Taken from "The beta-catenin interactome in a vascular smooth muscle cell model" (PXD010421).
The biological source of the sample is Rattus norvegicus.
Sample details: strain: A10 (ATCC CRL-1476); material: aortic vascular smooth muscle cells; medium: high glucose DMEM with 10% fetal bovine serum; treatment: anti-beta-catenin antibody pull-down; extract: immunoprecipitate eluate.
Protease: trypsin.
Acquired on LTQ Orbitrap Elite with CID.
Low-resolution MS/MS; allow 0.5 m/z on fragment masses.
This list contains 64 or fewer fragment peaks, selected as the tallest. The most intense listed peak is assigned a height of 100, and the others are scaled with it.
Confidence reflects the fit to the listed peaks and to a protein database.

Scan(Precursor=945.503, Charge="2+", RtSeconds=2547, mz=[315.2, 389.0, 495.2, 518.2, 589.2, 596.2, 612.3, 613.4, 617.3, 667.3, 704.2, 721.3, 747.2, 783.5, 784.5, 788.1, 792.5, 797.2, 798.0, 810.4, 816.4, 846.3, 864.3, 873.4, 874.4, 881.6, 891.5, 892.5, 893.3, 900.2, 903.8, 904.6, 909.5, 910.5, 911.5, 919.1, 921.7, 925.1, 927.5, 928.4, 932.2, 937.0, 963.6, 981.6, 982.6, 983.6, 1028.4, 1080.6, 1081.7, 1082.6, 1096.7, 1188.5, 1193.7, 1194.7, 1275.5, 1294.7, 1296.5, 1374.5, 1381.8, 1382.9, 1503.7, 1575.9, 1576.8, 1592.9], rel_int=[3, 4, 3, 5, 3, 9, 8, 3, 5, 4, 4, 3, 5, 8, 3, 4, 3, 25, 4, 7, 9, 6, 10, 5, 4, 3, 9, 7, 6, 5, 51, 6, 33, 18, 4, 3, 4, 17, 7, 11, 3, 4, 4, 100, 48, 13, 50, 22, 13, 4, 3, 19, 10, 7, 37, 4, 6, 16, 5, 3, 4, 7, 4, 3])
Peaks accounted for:
y3+ +PAK	315.2
y8+	783.5
y10+ +PT	981.6
y11+ +V	1080.6
y12+ +L	1193.7
y13+ +T	1294.7
y14+ +S	1381.8
y16+ +PN	1592.9
y16++	797.2
b6+	596.2
b8+ +TL	810.4
b9+ +V	909.5
y10-H2O+	963.6
b8-H2O+	792.5
b9-H2O+	891.5
y8+ iso1	784.5
b9+ iso1	910.5
y10+ iso1	982.6
y11+ iso1	1081.7
y12+ iso1	1194.7
y14+ iso1	1382.9
Sequence: APEPNSTLVPTPTAAQPAK
Probability: 90%
PTMs: none
Molecular formula: C83H136N22O28
Theoretical neutral mass: 1888.9894 Da
Share of listed intensity explained: 47%
Backbone bonds with an ion: 8 of 18
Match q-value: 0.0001
Source protein: SEC24 homolog B, COPII coat complex component (Sec24b, A0ABK0LR69)
Species: Rattus norvegicus
Order not shown by the fragments: A1-E3, P4-N5, P10-T11, P12-Q16, P17-K19